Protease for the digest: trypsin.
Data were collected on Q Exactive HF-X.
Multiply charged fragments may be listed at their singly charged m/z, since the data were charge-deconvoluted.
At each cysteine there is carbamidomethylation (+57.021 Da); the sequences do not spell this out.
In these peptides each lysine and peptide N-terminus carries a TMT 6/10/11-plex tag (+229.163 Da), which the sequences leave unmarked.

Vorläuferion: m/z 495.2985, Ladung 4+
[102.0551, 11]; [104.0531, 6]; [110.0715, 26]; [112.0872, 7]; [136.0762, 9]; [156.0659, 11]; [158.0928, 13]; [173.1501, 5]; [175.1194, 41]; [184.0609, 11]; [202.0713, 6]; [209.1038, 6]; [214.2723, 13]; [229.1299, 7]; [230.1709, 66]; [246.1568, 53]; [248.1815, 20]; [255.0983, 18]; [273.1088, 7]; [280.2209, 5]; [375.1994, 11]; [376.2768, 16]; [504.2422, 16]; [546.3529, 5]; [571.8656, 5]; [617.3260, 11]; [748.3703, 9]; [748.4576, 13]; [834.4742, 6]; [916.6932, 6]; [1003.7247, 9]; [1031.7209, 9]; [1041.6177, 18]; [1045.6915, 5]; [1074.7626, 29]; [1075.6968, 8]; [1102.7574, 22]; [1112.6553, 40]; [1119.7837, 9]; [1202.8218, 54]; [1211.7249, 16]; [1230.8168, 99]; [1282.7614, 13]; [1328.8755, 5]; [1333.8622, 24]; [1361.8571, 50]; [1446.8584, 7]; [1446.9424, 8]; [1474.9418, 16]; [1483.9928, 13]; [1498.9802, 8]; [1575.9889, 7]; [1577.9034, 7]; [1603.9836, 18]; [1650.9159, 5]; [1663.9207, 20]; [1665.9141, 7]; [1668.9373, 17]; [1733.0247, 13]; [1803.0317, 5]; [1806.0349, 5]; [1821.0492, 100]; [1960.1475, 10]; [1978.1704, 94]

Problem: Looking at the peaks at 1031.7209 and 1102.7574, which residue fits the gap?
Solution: The interval measures 71.0365 and matches alanine (A), residue mass 71.0371.

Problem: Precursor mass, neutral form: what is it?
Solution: Evaluating 4 × (m/z − 1.00728) gives 1977.165 Da.

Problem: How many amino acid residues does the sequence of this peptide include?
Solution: Residue count: 11.

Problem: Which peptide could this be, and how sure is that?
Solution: KKSAQMLEEAR [firm, 99%]

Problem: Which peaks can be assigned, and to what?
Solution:
y1 +R 175.1194
y2 +A 246.1568
y3 +E 375.1994
y4 +E 504.2422
y5 +L 617.3260
y6 +M 748.3703
b3 +KKS 1031.7209
b4 +A 1102.7574
b5 +Q 1230.8168
b6 +M 1361.8571
b7 +L 1474.9418
b8 +E 1603.9836
b9 +E 1733.0247
y1-17 158.0928
y2-17 229.1299
a2 916.6932
a3 1003.7247
a4 1074.7626
a5 1202.8218
a6 1333.8622
a7 1446.9424
a8 1575.9889
prec 1978.1704
Imm-E 102.0551
Imm-M 104.0531
Imm-R-17 112.0872
tag ion 230.1709

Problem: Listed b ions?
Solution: b3, b4, b5, b6, b7, b8 and b9.

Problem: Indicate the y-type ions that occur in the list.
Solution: y1, y2, y3, y4, y5 and y6.